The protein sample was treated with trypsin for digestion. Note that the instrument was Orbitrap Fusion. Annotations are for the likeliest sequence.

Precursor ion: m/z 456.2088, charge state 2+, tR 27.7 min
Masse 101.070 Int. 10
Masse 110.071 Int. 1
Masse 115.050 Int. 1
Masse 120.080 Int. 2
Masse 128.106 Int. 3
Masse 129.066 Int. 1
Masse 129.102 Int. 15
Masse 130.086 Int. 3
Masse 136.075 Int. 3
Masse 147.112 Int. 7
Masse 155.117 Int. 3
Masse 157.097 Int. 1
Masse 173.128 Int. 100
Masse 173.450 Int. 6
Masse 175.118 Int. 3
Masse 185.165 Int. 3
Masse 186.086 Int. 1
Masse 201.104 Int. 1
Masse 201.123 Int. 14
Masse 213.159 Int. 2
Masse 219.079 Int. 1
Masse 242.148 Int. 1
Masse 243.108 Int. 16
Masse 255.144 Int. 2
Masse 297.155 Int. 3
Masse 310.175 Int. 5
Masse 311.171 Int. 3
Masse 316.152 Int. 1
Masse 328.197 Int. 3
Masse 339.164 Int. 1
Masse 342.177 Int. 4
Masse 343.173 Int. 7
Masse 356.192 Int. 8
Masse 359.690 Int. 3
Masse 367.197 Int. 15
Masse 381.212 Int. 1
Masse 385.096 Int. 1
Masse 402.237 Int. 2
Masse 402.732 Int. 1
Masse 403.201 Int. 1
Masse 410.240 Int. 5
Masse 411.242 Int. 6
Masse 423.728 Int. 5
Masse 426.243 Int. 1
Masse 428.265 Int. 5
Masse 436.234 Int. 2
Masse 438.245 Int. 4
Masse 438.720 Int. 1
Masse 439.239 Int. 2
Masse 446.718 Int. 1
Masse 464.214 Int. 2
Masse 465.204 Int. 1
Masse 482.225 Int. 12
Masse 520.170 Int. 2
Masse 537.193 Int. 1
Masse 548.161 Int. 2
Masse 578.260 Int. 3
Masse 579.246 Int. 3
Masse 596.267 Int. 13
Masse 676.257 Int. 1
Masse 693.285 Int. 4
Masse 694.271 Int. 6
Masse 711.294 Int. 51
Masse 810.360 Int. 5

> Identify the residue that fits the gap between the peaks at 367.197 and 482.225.
The two peaks differ by 115.028; this matches aspartate (D), residue mass 115.027.

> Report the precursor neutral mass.
First m/z − 1.00728, then × 2: 910.403 Da.

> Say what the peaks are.
147.112 y1, 310.175 y2, 367.197 y3, 482.225 y4, 596.267 y5, 711.294 y6, 810.360 y7, 201.123 b2, 316.152 b3, 129.102 y1-H2O, 130.086 y1-NH3, 464.214 y4-H2O, 578.260 y5-H2O, 579.246 y5-NH3, 693.285 y6-H2O, 694.271 y6-NH3, 173.128 a2, 136.075 imm. Y

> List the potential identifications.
{"TVDNDGYK": "99%"}